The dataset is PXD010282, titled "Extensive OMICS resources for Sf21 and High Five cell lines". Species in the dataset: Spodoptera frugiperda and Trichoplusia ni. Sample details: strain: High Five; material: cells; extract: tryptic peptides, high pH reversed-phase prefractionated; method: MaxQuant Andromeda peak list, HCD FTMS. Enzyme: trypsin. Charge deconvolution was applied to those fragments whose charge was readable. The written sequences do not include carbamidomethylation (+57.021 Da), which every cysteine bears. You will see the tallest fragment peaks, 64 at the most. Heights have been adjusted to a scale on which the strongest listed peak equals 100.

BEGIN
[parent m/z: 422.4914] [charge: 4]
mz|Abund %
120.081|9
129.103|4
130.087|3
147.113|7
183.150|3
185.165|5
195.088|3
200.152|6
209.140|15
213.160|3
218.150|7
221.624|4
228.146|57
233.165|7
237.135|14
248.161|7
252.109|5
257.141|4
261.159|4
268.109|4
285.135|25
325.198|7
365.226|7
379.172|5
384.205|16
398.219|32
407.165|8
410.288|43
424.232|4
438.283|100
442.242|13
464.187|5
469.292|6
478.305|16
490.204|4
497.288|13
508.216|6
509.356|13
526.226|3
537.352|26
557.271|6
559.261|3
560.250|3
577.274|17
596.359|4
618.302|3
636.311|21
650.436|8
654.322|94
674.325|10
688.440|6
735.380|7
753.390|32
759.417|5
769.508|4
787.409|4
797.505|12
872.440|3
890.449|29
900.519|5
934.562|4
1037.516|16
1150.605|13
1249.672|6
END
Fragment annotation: 147.113 is y1 +K; 248.161 is y2 +T; 442.242 is y4 +GH; 221.624 is y4++; 557.271 is y5 +D; 654.322 is y6 +P; 753.390 is y7 +V; 890.449 is y8 +H; 1037.516 is y9 +F; 1150.605 is y10 +L; 384.205 is y10+++; 1249.672 is y11 +V; 228.146 is b2 +RA; 325.198 is b3 +P; 438.283 is b4 +L; 537.352 is b5 +V; 650.436 is b6 +L; 797.505 is b7 +F; 934.562 is b8 +H; 129.103 is y1-H2O; 130.087 is y1-NH3; 424.232 is y4-H2O; 636.311 is y6-H2O; 735.380 is y7-H2O; 872.440 is y8-H2O; 200.152 is a2; 410.288 is a4; 509.356 is a5; 769.508 is a7; 185.165 is LV-CO internal; 195.088 is GH internal; 209.140 is HV-CO internal; 213.160 is LV internal; 233.165 is LF-CO internal; 237.135 is HV internal; 257.141 is FH-CO internal; 261.159 is LF internal; 285.135 is FH internal; 398.219 is LFH internal; 407.165 is PDGH internal; 497.288 is VLFH internal; 508.216 is PDGHT internal; 120.081 is imm F
Candidate sequences:
1. RAPLVLFHVPDGHTK, probability 0.99
Formula: C78H123N23O19
Theoretical neutral mass: 1685.9366 Da
Error: -0.0 ppm
Matched intensity: 85%
Bonds covered: 12 of 14
Taxon: Trichoplusia ni
Precursor neutral mass: 1685.936 Da
Stretches of unproven order: R1-A2, G12-H13